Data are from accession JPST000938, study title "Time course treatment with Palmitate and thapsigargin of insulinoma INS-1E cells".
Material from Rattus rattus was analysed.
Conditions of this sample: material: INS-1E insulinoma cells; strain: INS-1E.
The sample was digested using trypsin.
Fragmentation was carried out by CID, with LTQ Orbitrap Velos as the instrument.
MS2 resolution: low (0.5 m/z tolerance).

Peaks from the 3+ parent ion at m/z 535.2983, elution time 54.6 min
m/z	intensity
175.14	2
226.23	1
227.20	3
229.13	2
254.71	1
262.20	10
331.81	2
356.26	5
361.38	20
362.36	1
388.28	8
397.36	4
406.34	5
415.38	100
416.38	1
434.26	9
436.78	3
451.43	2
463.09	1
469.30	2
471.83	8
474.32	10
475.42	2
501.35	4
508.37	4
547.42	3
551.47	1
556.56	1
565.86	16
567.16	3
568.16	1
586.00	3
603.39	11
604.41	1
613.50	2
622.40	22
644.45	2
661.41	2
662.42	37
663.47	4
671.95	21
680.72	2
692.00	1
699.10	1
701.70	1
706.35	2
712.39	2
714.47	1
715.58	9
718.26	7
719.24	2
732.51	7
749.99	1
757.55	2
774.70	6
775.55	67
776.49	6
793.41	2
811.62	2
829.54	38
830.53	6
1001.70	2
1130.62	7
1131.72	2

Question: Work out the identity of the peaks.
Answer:
- y2 +SR, 262.20
- y3 +V, 361.38
- y4 +L, 474.32
- y5 +E, 603.39
- y6 +E, 732.51
- y7 +P, 829.54
- y7^2, 415.38
- y8^2 +L, 471.83
- y10^2 +LD, 586.00
- b1 +[+304.2054]-E, 434.26
- b2 +L, 547.42
- b3 +D, 662.42
- b4 +L, 775.55
- b5^2 +P, 436.78
- b6^2 +E, 501.35
- b7 +E, 1130.62
- b7^2, 565.86
- b8^2 +L, 622.40
- b9^2 +V, 671.95
- b10^2 +S, 715.58
- b3-18, 644.45
- b4-18, 757.55
- b8-18^2, 613.50
- y3 isotope, 362.36
- y4 isotope, 475.42
- y5 isotope, 604.41
- b3 isotope, 663.47
- b4 isotope, 776.49
- y7 isotope, 830.53
- b7 isotope, 1131.72

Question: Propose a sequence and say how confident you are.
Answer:
  [+304.2054]-ELDLPEELVSR	99%

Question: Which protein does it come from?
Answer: GMP synthase [glutamine-hydrolyzing] (Gmps, Q4V7C6, Rattus norvegicus), residues 425 to 435.

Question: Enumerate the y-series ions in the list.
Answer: y2, y3, y4, y5, y6, y7, y8 and y10.

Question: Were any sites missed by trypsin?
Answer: Zero.